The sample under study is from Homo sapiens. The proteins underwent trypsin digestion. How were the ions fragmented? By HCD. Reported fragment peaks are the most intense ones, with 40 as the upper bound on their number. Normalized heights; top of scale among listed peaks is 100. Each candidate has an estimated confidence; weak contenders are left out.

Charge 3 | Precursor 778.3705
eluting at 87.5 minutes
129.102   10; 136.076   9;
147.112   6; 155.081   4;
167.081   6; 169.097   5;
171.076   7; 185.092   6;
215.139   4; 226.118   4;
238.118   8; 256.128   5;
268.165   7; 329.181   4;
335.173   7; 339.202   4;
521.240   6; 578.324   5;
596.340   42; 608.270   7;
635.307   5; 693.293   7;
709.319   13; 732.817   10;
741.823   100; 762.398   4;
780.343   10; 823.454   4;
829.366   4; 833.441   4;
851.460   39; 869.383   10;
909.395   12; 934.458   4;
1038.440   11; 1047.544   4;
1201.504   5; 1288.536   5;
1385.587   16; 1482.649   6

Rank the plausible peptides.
{"KEAPAVPSAPPSYEEATSGEGMK": "very high, 99%"}

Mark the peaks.
129.102: y1-H2O; 136.076: immonium Y; 147.112: y1; 167.081: internal-PS-H2O; 169.097: internal-AP; 185.092: internal-PS; 238.118: internal-PSA-H2O; 256.128: internal-PSA; 268.165: internal-PAV; 329.181: b3; 335.173: y3; 339.202: internal-APAV; 521.240: y5; 578.324: b6-H2O; 596.340: b6; 608.270: y6; 693.293: y13 2+; 709.319: y7; 732.817: y14-H2O 2+; 741.823: y14 2+; 851.460: b9; 869.383: y17 2+; 909.395: y9; 1038.440: y10; 1201.504: y11; 1288.536: y12; 1385.587: y13; 1482.649: y14